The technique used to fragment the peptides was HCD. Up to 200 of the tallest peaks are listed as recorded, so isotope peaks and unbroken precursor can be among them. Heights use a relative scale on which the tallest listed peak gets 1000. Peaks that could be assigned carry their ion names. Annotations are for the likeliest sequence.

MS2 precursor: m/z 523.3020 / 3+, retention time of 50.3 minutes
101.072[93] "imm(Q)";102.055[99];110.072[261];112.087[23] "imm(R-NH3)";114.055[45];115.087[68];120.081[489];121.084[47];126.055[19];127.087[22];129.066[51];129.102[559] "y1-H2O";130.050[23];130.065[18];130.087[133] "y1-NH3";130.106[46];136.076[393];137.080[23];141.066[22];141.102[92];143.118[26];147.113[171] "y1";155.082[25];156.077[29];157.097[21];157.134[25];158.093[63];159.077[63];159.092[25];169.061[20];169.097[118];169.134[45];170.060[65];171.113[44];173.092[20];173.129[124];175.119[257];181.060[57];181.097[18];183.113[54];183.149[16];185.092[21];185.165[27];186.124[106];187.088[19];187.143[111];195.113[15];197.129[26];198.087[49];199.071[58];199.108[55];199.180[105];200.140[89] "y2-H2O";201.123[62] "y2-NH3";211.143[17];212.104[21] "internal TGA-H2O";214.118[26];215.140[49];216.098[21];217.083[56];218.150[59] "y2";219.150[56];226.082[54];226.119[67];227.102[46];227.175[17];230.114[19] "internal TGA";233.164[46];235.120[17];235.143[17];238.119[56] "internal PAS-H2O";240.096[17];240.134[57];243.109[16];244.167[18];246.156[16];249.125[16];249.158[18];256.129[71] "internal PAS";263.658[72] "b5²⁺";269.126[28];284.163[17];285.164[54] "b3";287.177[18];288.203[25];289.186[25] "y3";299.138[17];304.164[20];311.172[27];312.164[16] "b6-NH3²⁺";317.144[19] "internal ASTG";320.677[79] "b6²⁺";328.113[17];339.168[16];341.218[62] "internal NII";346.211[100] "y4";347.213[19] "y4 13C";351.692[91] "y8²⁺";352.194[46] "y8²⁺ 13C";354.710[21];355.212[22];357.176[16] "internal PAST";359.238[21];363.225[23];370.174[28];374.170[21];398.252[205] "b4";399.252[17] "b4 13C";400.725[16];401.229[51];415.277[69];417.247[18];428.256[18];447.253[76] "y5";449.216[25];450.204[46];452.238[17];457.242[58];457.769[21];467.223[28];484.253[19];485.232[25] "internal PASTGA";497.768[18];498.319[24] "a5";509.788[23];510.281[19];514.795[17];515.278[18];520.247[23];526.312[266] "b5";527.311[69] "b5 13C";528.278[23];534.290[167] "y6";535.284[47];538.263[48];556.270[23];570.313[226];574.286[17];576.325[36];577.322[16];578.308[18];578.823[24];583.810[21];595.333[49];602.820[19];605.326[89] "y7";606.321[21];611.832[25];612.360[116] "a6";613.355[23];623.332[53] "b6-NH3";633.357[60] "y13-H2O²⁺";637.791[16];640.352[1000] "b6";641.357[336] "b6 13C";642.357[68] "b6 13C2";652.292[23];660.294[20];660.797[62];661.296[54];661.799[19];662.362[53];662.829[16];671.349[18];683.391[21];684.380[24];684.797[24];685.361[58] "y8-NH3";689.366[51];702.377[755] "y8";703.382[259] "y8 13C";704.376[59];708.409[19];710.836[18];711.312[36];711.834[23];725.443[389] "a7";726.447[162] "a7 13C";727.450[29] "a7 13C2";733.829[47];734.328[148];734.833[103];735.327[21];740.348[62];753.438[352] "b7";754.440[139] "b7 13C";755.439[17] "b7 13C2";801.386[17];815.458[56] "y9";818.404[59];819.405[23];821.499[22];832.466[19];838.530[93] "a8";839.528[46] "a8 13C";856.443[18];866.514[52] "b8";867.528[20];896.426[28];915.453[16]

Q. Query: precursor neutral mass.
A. 1566.884 Da = 3 × (m/z − 1.00728).

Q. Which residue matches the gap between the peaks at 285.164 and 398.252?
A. Taking the difference yields 113.088, in agreement with leucine or isoleucine (L/I), residue mass 113.084.

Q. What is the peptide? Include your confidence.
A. RGALQNIIPASTGAAK
Match probability: 0.99